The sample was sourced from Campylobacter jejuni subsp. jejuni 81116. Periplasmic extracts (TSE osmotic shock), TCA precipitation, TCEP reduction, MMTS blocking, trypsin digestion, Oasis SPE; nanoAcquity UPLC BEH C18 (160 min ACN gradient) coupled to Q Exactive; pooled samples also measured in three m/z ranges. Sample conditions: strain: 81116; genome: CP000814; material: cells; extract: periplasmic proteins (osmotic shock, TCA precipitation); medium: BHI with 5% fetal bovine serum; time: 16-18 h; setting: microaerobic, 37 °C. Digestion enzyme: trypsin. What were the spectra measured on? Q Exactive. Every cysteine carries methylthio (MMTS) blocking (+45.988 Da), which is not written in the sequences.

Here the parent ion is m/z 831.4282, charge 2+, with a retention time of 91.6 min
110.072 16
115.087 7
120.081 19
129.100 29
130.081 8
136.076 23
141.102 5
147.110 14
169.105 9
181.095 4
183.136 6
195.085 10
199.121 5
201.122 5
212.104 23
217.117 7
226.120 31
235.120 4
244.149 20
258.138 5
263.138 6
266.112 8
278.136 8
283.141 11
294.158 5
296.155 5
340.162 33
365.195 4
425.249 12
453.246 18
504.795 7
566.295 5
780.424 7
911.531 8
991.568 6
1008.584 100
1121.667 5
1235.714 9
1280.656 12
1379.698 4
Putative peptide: NPAVSENAVTISNAFK [90%]
Molecular formula: C72H116N20O25
Precursor error: -0.1 ppm
Order not shown by the fragments: N1-P2, S5-V9, T10-I11, S12-F15
Peak identities:
110.072 16 unknown
115.087 7 unknown
120.081 19 Imm-F
129.100 29 unknown
130.081 8 unknown
136.076 23 unknown
141.102 5 unknown
147.110 14 y1
169.105 9 unknown
181.095 4 unknown
183.136 6 unknown
195.085 10 unknown
199.121 5 unknown
201.122 5 unknown
212.104 23 b2
217.117 7 unknown
226.120 31 unknown
235.120 4 unknown
244.149 20 unknown
258.138 5 unknown
263.138 6 unknown
266.112 8 b3-NH3
278.136 8 unknown
283.141 11 b3
294.158 5 unknown
296.155 5 unknown
340.162 33 unknown
365.195 4 unknown
425.249 12 unknown
453.246 18 unknown
504.795 7 unknown
566.295 5 y5
780.424 7 y7
911.531 8 unknown
991.568 6 unknown
1008.584 100 unknown
1121.667 5 unknown
1235.714 9 unknown
1280.656 12 y12
1379.698 4 y13